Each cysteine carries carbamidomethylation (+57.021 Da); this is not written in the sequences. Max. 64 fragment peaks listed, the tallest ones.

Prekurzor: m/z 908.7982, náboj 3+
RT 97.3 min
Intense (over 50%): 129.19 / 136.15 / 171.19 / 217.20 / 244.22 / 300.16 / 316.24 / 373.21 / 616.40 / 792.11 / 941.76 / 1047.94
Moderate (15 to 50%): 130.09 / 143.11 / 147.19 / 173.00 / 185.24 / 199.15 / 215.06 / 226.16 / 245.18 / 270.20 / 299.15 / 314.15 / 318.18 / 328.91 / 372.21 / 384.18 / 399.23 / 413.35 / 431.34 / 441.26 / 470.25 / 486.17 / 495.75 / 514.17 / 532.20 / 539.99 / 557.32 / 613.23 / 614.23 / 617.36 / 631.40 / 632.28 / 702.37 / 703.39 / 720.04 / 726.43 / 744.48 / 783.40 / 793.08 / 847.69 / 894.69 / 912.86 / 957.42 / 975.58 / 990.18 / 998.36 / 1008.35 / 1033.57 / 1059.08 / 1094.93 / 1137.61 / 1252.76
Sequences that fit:
1) TDTVDVVLGLESGADDYVMKPFKPK, 0.99
Calculated monoisotopic mass: 2723.3728 Da | Intensity explained: 49% | Bonds covered: 16 of 24 | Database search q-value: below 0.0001 | Residues whose order the peaks leave open: T1-D2, V4-D5, L10-E11, S12-G13, A14-D15, Y17-M19, P21-F22
Marked peaks:
y1: 147.19
y2: 244.22
y3: 372.21
y5: 616.40
y6: 744.48
y9: 1137.61
y10: 1252.76
y12(2+): 720.04
y14(2+): 792.11
y16(2+): 912.86
y17(2+): 941.76
y18(2+): 998.36
y19(2+): 1047.94
b2: 217.20
b3: 318.18
b5: 532.20
b6: 631.40
y1-H2O: 129.19
y2-H2O: 226.16
y15-H2O(2+): 847.69
b2-H2O: 199.15
b3-H2O: 300.16
b4-H2O: 399.23
b5-H2O: 514.17
Y immonium: 136.15

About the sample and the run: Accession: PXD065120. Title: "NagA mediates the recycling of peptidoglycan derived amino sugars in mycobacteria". Sample: Mycolicibacterium smegmatis. Sample details: material: whole cells; medium: Middlebrook 7H9; time: mid-exponential phase (OD600 0.8); genotype: wild type. Digestion enzyme: trypsin. MS used: Orbitrap Fusion. Expect fragment mass errors of up to 0.5 m/z.